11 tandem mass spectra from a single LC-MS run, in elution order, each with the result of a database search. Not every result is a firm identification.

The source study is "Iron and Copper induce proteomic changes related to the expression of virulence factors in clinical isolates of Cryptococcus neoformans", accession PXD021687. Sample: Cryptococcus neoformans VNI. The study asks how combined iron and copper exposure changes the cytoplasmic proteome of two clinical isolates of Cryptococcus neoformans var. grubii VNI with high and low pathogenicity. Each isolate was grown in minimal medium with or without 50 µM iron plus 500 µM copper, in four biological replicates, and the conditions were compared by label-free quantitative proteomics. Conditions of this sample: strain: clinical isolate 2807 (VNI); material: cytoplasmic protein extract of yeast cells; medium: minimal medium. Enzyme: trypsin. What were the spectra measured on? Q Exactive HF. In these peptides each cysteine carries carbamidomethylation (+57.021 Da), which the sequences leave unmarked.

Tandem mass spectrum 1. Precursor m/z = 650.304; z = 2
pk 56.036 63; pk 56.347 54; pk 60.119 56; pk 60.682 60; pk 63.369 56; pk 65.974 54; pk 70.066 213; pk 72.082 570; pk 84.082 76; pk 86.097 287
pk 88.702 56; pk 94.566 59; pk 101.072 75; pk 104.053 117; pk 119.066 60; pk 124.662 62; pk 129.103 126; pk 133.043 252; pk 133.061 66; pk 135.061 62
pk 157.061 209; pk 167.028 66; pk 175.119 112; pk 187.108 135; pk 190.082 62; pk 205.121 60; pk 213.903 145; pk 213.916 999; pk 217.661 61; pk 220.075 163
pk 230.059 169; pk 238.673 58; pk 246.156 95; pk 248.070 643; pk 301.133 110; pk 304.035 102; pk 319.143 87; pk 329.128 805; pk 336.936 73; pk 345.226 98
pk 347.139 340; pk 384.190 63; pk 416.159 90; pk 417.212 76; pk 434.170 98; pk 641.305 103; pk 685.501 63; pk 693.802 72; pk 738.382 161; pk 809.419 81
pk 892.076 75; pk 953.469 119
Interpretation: CSVSGATYEVAR
Probability: 99%
Modified residues: only the fixed ones
Explained intensity: 51%
Bonds covered: 8 of 11
Source protein: Pyruvate carboxylase (CNAG_05907, J9VP17)
Position in protein: 446-457
Explained peaks:
329.128 → b3-H2O
248.070 → b2
72.082 → immonium V
347.139 → b3
133.043 → a1
230.059 → b2-H2O
220.075 → a2
738.382 → y6
187.108 → internal SV
953.469 → y9
175.119 → y1
641.305 → precursor-H2O++
345.226 → y3
434.170 → b4
246.156 → y2
416.159 → b4-H2O
319.143 → a3
809.419 → y7

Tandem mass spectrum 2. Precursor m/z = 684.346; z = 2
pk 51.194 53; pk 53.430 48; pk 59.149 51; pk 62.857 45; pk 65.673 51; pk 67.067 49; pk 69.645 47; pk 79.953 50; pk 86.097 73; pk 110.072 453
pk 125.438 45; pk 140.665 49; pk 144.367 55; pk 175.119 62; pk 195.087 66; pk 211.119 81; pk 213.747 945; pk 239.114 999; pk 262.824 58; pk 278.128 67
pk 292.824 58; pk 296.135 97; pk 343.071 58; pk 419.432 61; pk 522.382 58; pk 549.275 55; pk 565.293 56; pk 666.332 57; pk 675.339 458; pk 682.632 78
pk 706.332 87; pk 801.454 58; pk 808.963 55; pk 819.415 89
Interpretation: HTGPGVLSMANAGR
Probability: 90%
Modified residues: none
Explained intensity: 55%
Bonds covered: 5 of 13
Source protein: Peptidyl-prolyl cis-trans isomerase (CNAG_03486, J9VTG3)
Position in protein: 139-152
Explained peaks:
239.114 → b2
675.339 → precursor-H2O++
110.072 → immonium H
296.135 → b3
819.415 → y8
706.332 → y7
211.119 → a2
86.097 → immonium L/I
278.128 → b3-H2O
175.119 → y1
565.293 → y12++
549.275 → b6

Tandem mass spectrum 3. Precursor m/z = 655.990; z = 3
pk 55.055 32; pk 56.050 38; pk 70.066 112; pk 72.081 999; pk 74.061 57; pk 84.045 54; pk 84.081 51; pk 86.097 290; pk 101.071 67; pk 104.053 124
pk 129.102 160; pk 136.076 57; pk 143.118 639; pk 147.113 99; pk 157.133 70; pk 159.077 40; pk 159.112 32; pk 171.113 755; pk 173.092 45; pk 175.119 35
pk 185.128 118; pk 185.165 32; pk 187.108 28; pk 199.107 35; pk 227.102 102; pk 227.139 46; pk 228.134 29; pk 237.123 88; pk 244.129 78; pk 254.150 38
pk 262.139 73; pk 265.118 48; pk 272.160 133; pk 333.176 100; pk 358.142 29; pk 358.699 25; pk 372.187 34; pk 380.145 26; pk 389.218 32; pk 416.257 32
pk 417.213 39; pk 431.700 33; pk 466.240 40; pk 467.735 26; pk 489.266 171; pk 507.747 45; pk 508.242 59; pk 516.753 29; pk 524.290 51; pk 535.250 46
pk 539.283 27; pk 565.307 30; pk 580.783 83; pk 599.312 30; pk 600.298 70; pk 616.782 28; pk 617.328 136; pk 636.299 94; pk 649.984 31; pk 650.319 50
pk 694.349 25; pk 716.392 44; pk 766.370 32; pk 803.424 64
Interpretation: VATYDKQPEMSVQGVADK
Probability: 99%
Modified residues: none
Explained intensity: 84%
Bonds covered: 12 of 17
Source protein: 2,3-bisphosphoglycerate-independent phosphoglycerate mutase (CNAG_06900, J9VL33)
Position in protein: 381-398
Explained peaks:
72.081 → immonium V
171.113 → b2
143.118 → a2
489.266 → y5
129.102 → y1-H2O
617.328 → y6
272.160 → b3
104.053 → immonium M
70.066 → immonium P
227.102 → internal PE
333.176 → y3
147.113 → y1
636.299 → y12-NH3++
237.123 → internal TY-CO
580.783 → y11++
244.129 → y2-H2O
262.139 → y2
600.298 → y6-NH3
101.071 → immonium Q
803.424 → y8
508.242 → b9-NH3++
74.061 → y1++
136.076 → immonium Y
84.045 → immonium E-H2O
84.081 → immonium K-NH3
650.319 → precursor-NH3+++
265.118 → internal TY
535.250 → internal YDKQ
173.092 → internal AT
507.747 → b9-H2O++
716.392 → y7
417.213 → b4-H2O
254.150 → b3-H2O
199.107 → internal PE-CO
372.187 → internal DKQ
766.370 → y14++
159.112 → internal SV-CO
649.984 → precursor-H2O+++
599.312 → y6-H2O
228.134 → internal VQ
358.142 → internal PEM
516.753 → b9++
616.782 → b11-H2O++
187.108 → internal SV
467.735 → y9++
380.145 → internal TYD
358.699 → y7++

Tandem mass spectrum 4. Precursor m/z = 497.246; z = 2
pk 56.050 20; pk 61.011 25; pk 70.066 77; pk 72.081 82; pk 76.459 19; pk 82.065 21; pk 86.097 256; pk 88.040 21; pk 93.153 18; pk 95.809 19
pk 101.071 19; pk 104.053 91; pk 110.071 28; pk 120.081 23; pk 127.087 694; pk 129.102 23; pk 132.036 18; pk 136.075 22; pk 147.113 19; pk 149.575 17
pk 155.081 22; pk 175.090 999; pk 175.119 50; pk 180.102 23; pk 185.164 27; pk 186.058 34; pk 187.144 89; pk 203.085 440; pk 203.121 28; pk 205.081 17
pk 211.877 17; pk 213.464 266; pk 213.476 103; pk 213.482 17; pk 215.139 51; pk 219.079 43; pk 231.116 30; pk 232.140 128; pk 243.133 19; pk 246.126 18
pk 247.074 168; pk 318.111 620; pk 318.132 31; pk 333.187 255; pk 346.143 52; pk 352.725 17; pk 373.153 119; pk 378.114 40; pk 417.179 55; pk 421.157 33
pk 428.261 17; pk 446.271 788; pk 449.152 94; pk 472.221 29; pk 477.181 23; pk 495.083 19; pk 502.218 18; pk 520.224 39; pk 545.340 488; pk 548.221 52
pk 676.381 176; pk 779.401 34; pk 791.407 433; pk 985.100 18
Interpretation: AMDMVLTGR
Probability: 99%
Modified residues: none
Explained intensity: 74%
Bonds covered: 7 of 8
Source protein: Probable enoyl-CoA hydratase, mitochondrial (CNAG_04531, J9VZQ9)
Position in protein: 180-188
Explained peaks:
175.090 → a2
446.271 → y4
318.111 → b3
545.340 → y5
203.085 → b2
791.407 → y7
86.097 → immonium L/I
333.187 → y3
676.381 → y6
247.074 → internal MD
232.140 → y2
449.152 → b4
104.053 → immonium M
187.144 → internal LT-CO
72.081 → immonium V
548.221 → b5
346.143 → internal DMV
215.139 → internal LT
175.119 → y1
219.079 → internal MD-CO
378.114 → internal MDM
520.224 → a5
421.157 → a4
231.116 → internal MV
203.121 → internal MV-CO
477.181 → internal MDMV
88.040 → immonium D
428.261 → y4-H2O

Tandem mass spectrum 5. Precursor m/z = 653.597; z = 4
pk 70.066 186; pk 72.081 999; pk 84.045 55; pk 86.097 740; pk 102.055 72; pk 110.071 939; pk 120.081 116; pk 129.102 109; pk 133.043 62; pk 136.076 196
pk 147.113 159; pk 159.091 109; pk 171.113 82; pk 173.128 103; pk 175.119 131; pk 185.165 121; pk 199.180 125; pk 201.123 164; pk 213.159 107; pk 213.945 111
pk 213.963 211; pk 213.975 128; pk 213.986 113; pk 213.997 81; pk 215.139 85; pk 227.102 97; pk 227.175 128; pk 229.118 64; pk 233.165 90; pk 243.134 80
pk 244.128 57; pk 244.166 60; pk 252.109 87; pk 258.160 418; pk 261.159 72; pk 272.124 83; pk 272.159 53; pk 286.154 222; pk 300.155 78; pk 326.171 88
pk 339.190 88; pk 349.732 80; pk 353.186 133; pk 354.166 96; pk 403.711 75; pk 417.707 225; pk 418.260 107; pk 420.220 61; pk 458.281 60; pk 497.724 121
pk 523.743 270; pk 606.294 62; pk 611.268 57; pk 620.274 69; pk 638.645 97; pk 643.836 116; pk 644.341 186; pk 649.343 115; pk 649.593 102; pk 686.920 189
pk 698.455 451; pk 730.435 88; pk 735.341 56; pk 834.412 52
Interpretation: HNKPEVECGTSPEVVLHPLIISR
Probability: 90%
Modified residues: only the fixed ones
Explained intensity: 63%
Bonds covered: 10 of 22
Source protein: Actin-related protein 2/3 complex subunit 4 (CNAG_01147, J9VL82)
Position in protein: 33-55
Explained peaks:
72.081 → immonium V
110.071 → immonium H
86.097 → immonium L/I
698.455 → y6
417.707 → b7++
686.920 → y12++
70.066 → immonium P
201.123 → internal IS
353.186 → b6++
175.119 → y1
227.175 → internal LI
199.180 → internal LI-CO
497.724 → b8++
185.165 → internal VL-CO
649.343 → precursor-NH3++++
418.260 → y7++
213.159 → internal VL
173.128 → internal IS-CO
649.593 → precursor-NH3++++ iso1
638.645 → b17+++
227.102 → internal PE
326.171 → internal PEV
730.435 → y13++
252.109 → b2
349.732 → y6++
102.055 → immonium E
620.274 → b11++
229.118 → internal EV
606.294 → b5
133.043 → immonium C(cam)
458.281 → y12+++
611.268 → b11-H2O++
84.045 → immonium E-H2O
834.412 → b7

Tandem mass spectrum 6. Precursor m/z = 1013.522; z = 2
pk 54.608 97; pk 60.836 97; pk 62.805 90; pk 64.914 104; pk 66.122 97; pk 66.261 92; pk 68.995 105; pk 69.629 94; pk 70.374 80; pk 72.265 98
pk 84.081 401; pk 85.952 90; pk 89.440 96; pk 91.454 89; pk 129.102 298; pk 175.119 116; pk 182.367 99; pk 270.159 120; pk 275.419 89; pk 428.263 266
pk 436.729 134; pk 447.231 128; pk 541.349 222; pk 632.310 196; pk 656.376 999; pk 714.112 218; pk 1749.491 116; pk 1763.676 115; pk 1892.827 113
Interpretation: KIWLDPQEAAEIGQANSR
Probability: 90%
Modified residues: none
Explained intensity: 48%
Bonds covered: 6 of 17
Source protein: Ribosomal protein L19 (CNAG_04448, J9VSC8)
Position in protein: 21-38
Explained peaks:
656.376 → b5
84.081 → immonium K-NH3
428.263 → b3
541.349 → b4
632.310 → y6
447.231 → y4
175.119 → y1

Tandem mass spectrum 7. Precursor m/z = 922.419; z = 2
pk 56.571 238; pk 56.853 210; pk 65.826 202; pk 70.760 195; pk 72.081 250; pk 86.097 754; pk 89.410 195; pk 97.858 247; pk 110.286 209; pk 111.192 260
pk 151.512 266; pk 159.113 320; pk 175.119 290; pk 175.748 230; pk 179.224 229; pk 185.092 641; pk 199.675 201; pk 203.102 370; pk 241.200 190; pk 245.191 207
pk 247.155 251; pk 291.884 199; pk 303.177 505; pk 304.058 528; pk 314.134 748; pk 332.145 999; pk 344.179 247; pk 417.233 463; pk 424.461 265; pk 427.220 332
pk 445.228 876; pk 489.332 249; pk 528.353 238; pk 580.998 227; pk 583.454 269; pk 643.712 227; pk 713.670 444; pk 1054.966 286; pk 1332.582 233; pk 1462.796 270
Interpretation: TTELFGFEVCQNDQR
Probability: 90%
Modified residues: only the fixed ones
Explained intensity: 48%
Bonds covered: 5 of 14
Source protein: Uncharacterized protein (CNAG_02526, J9VLE4)
Position in protein: 85-99
Explained peaks:
332.145 → b3
445.228 → b4
86.097 → immonium L/I
314.134 → b3-H2O
185.092 → b2-H2O
303.177 → y2
417.233 → a4
203.102 → b2
427.220 → b4-H2O
175.119 → y1
72.081 → immonium V
344.179 → internal TEL

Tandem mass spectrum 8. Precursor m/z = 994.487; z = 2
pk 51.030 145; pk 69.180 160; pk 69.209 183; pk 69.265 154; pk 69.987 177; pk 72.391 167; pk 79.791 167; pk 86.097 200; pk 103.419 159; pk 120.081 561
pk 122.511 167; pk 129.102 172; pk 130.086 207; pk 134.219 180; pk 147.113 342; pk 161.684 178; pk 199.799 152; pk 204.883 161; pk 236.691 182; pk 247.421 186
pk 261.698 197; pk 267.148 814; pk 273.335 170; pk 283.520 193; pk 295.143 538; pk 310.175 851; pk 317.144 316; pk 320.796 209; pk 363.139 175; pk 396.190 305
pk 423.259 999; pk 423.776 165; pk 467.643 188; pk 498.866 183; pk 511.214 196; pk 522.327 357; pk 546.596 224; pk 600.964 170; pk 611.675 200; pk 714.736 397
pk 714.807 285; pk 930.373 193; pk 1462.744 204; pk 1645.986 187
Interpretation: FFTDEEGTPLSNGAVLYK
Probability: 90%
Modified residues: none
Explained intensity: 47%
Bonds covered: 7 of 17
Source protein: Argonaute (CNAG_04609, J9VW13)
Position in protein: 214-231
Explained peaks:
423.259 → y3
310.175 → y2
267.148 → a2
120.081 → immonium F
295.143 → b2
522.327 → y4
147.113 → y1
396.190 → b3
130.086 → y1-NH3
86.097 → immonium L/I
511.214 → b4
129.102 → y1-H2O

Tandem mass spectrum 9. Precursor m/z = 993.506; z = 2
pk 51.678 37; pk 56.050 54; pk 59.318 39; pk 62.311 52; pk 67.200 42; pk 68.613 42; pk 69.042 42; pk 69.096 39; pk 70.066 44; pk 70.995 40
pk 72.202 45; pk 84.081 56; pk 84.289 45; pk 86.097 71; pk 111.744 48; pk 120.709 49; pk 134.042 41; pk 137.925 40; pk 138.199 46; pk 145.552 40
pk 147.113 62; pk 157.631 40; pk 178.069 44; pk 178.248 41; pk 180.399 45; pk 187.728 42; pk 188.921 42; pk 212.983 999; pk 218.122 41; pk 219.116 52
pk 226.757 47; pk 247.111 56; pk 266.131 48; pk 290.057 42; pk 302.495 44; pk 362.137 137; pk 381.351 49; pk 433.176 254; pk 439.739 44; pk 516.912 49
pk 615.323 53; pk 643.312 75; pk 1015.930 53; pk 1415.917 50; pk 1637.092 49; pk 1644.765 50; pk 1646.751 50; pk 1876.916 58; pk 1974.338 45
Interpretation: M(ox)VDAPIPDITQDTDVIVK
Probability: 90%
Modified residues: oxidation on M1
Explained intensity: 24%
Bonds covered: 5 of 17
Source protein: Uncharacterized protein (CNAG_06169, J9VYB5)
Position in protein: 45-62
Explained peaks:
433.176 → b4
362.137 → b3
643.312 → b6
86.097 → immonium L/I
147.113 → y1
247.111 → b2
84.081 → immonium K-NH3
615.323 → y11-NH3++
219.116 → a2
70.066 → immonium P

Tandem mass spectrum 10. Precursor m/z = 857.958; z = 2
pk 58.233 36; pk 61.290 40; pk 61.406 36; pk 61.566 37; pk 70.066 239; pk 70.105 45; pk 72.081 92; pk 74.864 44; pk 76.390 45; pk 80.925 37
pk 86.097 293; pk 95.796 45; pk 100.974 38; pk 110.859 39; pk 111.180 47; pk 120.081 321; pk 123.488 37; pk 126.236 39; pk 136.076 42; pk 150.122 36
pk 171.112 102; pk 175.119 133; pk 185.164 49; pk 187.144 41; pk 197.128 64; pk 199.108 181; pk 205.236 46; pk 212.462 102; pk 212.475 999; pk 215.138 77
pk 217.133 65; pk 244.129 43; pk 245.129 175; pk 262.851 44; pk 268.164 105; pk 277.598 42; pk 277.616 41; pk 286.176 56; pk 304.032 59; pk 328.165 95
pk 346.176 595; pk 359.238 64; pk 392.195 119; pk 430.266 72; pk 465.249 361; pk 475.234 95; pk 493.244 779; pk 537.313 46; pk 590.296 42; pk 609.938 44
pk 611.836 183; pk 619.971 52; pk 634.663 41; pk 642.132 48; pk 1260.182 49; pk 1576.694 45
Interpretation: TPFFPPDTPITSGPLK
Probability: 90%
Modified residues: none
Explained intensity: 58%
Bonds covered: 4 of 15
Source protein: Glycogen debranching enzyme (CNAG_04879, J9VS96)
Position in protein: 171-186
Explained peaks:
493.244 → b4
346.176 → b3
465.249 → a4
120.081 → immonium F
86.097 → immonium L/I
70.066 → immonium P
611.836 → y12++
199.108 → b2
245.129 → internal PF
392.195 → internal PFF
268.164 → internal GPL
171.112 → a2
475.234 → b4-H2O
328.165 → b3-H2O
215.138 → internal IT
217.133 → internal PF-CO
197.128 → internal IT-H2O
590.296 → b5
187.144 → internal IT-CO

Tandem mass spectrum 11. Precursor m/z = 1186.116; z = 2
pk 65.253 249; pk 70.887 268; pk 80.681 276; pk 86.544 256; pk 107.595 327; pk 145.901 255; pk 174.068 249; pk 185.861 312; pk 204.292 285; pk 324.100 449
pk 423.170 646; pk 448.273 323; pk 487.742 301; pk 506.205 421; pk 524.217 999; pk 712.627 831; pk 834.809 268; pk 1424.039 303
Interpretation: CYVTPEGEPALPGPTGLLATLSK
Probability: 60%
Explained peaks:
524.217 → b4
423.170 → b3
324.100 → b2
506.205 → b4-H2O
448.273 → y4